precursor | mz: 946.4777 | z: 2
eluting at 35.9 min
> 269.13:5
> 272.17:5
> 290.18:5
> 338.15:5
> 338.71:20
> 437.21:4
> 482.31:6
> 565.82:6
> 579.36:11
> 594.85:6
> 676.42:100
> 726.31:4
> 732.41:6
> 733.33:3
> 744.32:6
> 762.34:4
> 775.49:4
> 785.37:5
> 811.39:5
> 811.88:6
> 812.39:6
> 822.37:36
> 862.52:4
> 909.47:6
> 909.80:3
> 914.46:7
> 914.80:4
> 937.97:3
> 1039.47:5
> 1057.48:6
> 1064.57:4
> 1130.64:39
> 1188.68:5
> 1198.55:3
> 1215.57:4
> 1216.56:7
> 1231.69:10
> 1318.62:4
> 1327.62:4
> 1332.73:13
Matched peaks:
272.17: y2
482.31: y4
579.36: y5
676.42: y6
775.49: y7
862.52: y8
1130.64: y11
565.82: y11++
1231.69: y12
1332.73: y13
762.34: b8
1216.56: b13
744.32: b8-H2O
1198.55: b13-H2O
937.97: parent-NH3++
269.13: int. PGN
Interpretation: SN(+0.98)GNSVTTPGNSVPPPLPR - 0.70; or SNGN(+0.98)SVTTPGNSVPPPLPR - 0.15
Same sequence; the site is what is uncertain.
Protein match: WD repeat-containing protein 20 (WDR20, Q8TBZ3)
Position in protein: 413-431
Taxon: Homo sapiens
Measured neutral mass: 1890.941 Da

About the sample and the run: The sample comes from Homo sapiens. For these spectra the fragmentation method was HCD.